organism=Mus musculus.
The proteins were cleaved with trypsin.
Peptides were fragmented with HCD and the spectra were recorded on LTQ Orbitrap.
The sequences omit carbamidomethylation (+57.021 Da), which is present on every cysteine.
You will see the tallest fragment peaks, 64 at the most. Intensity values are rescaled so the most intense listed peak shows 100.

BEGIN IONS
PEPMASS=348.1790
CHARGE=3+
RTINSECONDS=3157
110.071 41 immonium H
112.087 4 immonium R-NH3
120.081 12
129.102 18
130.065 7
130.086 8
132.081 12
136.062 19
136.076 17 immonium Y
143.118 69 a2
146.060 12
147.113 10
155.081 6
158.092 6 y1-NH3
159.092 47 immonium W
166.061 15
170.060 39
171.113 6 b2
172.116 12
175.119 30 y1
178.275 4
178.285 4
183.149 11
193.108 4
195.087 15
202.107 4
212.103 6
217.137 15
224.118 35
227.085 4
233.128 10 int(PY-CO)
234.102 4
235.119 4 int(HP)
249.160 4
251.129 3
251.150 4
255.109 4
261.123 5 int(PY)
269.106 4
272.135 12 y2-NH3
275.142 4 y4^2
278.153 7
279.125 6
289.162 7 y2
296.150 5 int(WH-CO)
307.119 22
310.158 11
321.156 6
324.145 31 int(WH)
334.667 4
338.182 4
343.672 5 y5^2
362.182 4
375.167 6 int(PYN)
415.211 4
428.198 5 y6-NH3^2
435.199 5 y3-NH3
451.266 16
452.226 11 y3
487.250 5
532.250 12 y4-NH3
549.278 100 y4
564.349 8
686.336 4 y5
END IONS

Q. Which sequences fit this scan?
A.
- GLWHPYNR (secure, 99%)